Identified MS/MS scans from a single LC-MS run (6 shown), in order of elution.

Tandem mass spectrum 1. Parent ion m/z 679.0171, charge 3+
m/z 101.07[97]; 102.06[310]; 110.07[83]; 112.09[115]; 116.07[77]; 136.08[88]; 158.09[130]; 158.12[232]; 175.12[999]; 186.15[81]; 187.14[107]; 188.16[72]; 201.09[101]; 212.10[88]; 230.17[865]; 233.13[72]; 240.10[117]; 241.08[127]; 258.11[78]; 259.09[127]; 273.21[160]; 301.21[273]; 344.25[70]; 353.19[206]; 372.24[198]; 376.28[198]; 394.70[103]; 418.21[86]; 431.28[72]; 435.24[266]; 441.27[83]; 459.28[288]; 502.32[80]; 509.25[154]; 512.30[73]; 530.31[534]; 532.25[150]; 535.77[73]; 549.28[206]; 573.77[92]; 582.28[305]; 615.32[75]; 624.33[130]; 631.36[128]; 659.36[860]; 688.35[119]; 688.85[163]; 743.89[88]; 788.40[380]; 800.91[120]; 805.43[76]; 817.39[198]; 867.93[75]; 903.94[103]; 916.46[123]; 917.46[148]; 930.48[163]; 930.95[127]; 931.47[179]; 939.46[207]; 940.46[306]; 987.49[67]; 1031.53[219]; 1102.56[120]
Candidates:
- (tmt)-AASAEEQATIERNPYR, probability 99%
Annotated peaks:
y1	175.12
y3	435.24
y4	549.28
y5++	353.19
y10++	624.33
y11++	688.85
y15++	867.93
b1	301.21
b2	372.24
b3	459.28
b4	530.31
b5	659.36
b6	788.40
b7	916.46
b8	987.49
b12++	743.89
b13++	800.91
y1-NH3	158.09
y3-NH3	418.21
y4-NH3	532.25
y5-NH3	688.35
y6-NH3	817.39
y7-NH3	930.48
y8-NH3	1031.53
y9-NH3	1102.56
y10-H2O++	615.32
b3-H2O	441.27
b4-H2O	512.30
a1	273.21
a2	344.25
a3	431.28
a4	502.32
a5	631.36
AE internal	201.09
NP internal	212.10
EQ-H2O internal	240.10
EE-H2O internal	241.08
EQ internal	258.11
EE internal	259.09
imm. Q	101.07
imm. E	102.06
imm. R-NH3	112.09
imm. Y	136.08
intact tag	230.17

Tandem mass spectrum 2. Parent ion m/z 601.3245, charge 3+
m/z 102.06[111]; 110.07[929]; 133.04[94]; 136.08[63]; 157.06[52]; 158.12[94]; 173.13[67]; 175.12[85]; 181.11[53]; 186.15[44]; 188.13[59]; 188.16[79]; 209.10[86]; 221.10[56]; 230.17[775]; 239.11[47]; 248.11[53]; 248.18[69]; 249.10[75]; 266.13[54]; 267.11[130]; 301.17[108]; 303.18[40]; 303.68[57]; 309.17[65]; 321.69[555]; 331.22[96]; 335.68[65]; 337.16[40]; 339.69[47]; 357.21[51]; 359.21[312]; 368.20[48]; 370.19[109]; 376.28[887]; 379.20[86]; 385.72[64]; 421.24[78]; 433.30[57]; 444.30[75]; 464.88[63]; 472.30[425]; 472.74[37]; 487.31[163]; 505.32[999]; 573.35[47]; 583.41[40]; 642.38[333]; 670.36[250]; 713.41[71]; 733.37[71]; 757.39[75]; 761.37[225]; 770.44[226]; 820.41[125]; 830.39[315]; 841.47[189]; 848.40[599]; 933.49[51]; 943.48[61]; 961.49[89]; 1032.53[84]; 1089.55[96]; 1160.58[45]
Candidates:
- (tmt)-EIEC(cam)SIAGAHEK(tmt), probability 99%
Annotated peaks:
y1	376.28
y2	505.32
y3	642.38
y3++	321.69
y4	713.41
y4++	357.21
y5	770.44
y5++	385.72
y6	841.47
y6++	421.24
b1	359.21
b2	472.30
b4	761.37
b5	848.40
b6	961.49
b7	1032.53
b8	1089.55
b9	1160.58
y2-H2O	487.31
b5-H2O	830.39
b6-H2O	943.48
a1	331.22
a2	444.30
a3	573.35
a4	733.37
a5	820.41
a6	933.49
AH-CO internal	181.11
AH internal	209.10
HE-CO internal	239.11
HE-H2O internal	249.10
GAH internal	266.13
HE internal	267.11
AGAH internal	337.16
imm. E	102.06
imm. H	110.07
imm. C(cam)	133.04
intact tag	230.17

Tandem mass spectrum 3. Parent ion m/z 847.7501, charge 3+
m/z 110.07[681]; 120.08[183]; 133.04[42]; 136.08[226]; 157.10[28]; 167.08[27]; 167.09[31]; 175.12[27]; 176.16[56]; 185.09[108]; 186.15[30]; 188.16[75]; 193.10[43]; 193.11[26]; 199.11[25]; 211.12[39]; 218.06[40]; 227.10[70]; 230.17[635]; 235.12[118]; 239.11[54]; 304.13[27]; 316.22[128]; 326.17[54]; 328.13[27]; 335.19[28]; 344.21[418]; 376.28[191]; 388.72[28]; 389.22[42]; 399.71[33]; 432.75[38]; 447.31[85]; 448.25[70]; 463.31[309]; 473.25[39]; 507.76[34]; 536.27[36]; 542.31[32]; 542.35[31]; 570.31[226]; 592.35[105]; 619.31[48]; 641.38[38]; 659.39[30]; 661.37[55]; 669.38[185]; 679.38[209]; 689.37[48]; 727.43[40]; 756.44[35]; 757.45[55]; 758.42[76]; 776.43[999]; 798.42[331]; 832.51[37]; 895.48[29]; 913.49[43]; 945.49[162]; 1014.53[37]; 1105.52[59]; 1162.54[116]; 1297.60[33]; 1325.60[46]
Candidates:
- (tmt)-NPEVEFC(cam)GYTTTHPSESK(tmt), probability 99%
Annotated peaks:
y1	376.28
y2	463.31
y3	592.35
y4	679.38
y5	776.43
y5++	388.72
y6	913.49
b1	344.21
b3	570.31
b4	669.38
b5	798.42
b6	945.49
b7	1105.52
b8	1162.54
b9	1325.60
y4-H2O	661.37
y5-H2O	758.42
y6-H2O	895.48
y6-H2O++	448.25
a1	316.22
a3	542.31
a4	641.38
a9	1297.60
PS-CO internal	157.10
PS-H2O internal	167.08
PS internal	185.09
PE-CO internal	199.11
TH-CO internal	211.12
C(cam)G internal	218.06
PE internal	227.10
HP internal	235.12
TH internal	239.11
PEV internal	326.17
imm. H	110.07
imm. F	120.08
imm. C(cam)	133.04
imm. Y	136.08
intact tag	230.17

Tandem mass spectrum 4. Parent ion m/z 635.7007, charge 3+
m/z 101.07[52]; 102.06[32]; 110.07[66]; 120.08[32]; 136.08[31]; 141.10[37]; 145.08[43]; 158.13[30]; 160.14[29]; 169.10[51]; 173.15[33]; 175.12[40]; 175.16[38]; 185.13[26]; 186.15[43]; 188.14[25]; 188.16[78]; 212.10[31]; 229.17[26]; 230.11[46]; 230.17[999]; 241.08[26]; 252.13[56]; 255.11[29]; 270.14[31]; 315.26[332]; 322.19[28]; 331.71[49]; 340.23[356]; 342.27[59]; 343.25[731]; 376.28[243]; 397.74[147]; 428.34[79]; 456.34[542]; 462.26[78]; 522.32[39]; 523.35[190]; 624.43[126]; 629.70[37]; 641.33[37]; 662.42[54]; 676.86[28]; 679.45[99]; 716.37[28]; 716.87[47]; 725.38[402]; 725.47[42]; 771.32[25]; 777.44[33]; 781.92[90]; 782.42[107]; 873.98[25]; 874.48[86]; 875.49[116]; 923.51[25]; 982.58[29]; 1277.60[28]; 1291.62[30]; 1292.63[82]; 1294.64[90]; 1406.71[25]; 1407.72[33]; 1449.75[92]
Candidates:
- (tmt)-IIPATQEEDRFK(tmt), probability 99%
Annotated peaks:
y1	376.28
y2	523.35
y3	679.45
y3++	340.23
y4++	397.74
y5	923.51
y5++	462.26
y8++	641.33
y9++	676.86
y10	1449.75
y10++	725.38
y11++	781.92
b1	343.25
b2	456.34
b4	624.43
b5	725.47
b7	982.58
y3-NH3	662.42
y3-NH3++	331.71
y4-NH3	777.44
y10-H2O++	716.37
y10-NH3++	716.87
a1	315.26
a2	428.34
precursor-H2O+++	629.70
PA-CO internal	141.10
PA internal	169.10
TQ-H2O internal	212.10
TQ internal	230.11
PAT-H2O internal	252.13
PAT internal	270.14
imm. Q	101.07
imm. E	102.06
imm. F	120.08
intact tag	230.17
y11++ M+1	782.42

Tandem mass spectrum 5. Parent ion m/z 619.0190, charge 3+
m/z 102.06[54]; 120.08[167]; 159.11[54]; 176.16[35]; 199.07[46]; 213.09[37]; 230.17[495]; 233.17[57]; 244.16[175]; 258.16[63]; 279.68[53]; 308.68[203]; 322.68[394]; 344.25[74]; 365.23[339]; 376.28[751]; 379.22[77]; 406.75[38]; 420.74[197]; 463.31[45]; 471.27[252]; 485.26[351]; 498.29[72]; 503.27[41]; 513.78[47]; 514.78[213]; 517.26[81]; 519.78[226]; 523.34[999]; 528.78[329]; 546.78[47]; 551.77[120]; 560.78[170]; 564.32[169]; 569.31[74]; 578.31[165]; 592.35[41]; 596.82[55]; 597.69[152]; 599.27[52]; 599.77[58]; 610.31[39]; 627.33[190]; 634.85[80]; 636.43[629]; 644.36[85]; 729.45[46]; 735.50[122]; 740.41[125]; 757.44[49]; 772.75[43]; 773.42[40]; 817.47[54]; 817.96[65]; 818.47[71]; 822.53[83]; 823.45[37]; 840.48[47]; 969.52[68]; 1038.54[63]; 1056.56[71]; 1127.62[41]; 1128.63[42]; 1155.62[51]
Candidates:
- (tmt)-REEIM(ox)ESVLFK(tmt), probability 99%
Annotated peaks:
y1	376.28
y2	523.34
y3	636.43
y4	735.50
y5	822.53
b2++	258.16
b3	644.36
b3++	322.68
b4	757.44
b4++	379.22
b6++	517.26
b7++	560.78
b8++	610.31
b2-NH3	498.29
b3-NH3	627.33
b4-NH3	740.41
b5-CH4SO	840.48
b6-CH4SO	969.52
b7-CH4SO	1056.56
b7-H2O++	551.77
b8-CH4SO	1155.62
a4	729.45
precursor-CH4SO+++	597.69
imm. E	102.06
imm. F	120.08
intact tag	230.17

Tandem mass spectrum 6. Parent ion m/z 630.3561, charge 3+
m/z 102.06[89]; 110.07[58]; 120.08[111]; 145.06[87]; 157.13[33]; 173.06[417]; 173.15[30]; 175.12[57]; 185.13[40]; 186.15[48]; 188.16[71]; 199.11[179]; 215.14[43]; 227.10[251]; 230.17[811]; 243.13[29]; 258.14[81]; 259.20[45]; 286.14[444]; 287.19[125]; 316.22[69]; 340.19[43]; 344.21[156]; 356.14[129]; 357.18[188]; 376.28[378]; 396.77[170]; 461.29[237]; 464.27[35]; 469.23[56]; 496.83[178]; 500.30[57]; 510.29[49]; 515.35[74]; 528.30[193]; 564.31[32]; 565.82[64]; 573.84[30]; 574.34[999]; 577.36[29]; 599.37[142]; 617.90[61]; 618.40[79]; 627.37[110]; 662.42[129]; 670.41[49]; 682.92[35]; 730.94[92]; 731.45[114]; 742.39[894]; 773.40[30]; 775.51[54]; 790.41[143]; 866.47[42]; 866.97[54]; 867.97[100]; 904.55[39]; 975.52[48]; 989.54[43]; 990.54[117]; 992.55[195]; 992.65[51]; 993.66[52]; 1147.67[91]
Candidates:
- (tmt)-GGPSVDPEELFRK(tmt), probability 99%
Annotated peaks:
y1	376.28
y4++	396.77
y5++	461.29
y7	1147.67
y7++	574.34
b1	287.19
b2	344.21
b4	528.30
b5	627.37
b6	742.39
y2-NH3	515.35
y3-NH3	662.42
y4-NH3	775.51
y5-NH3	904.55
y7-NH3++	565.82
b4-H2O	510.29
a1	259.20
a2	316.22
a4	500.30
a5	599.37
PE-CO internal	199.11
EL-CO internal	215.14
PE internal	227.10
EL internal	243.13
PEE internal	356.14
PEEL internal	469.23
imm. E	102.06
imm. F	120.08
intact tag	230.17

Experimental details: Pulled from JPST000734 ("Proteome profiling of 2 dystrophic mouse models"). Taxon: Mus musculus. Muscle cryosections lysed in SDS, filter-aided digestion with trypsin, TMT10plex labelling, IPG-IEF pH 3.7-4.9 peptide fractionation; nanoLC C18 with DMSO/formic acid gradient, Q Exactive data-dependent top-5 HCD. Conditions of this sample: strain: C57BL/6 background; material: tibialis anterior muscle; health: mixed: healthy and Duchenne muscular dystrophy models; multiplexed genotypes: wild type, mdx, mdx52 (3 mice each); fraction: IEF fraction 66. The proteins underwent trypsin digestion. Spectra were acquired by HCD fragmentation; the instrument was Q Exactive.